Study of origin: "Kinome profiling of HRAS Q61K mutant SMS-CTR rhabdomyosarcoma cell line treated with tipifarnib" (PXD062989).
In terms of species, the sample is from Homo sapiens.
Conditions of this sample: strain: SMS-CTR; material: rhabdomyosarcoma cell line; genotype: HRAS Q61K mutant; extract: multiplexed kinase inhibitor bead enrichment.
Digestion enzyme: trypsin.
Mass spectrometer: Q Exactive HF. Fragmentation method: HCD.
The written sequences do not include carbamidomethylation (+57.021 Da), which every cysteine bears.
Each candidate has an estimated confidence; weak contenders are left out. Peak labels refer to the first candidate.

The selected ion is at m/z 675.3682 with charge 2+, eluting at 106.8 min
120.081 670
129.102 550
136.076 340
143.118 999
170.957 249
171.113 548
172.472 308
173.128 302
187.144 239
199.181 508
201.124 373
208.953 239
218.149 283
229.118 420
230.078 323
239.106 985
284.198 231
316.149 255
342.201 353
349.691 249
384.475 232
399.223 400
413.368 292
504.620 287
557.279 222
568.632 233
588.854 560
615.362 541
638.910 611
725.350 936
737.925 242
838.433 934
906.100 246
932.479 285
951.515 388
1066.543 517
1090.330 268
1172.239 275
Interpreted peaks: 129.10 [y1-H2O] | 136.08 [imm. Y] | 143.12 [a2] | 171.11 [b2] | 201.12 [y2-NH3] | 218.15 [y2] | 284.20 [b3] | 316.15 [y3-NH3] | 342.20 [internal LID] | 399.22 [b4] | 725.35 [y6] | 838.43 [y7] | 951.52 [y8] | 1066.54 [y9]
Sequence: GLIDILTQYDAK
Probability correct: 0.99
Precursor error: -1.5 ppm
Explained intensity: 45%
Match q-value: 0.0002
Protein: Phosphatidylinositol 5-phosphate 4-kinase type-2 gamma (PIP4K2C, Q8TBX8)
Species: Homo sapiens
Peptide ends: one end was not made by the enzyme
Order taken from the database: G1-L2, T7-D10, A11-K12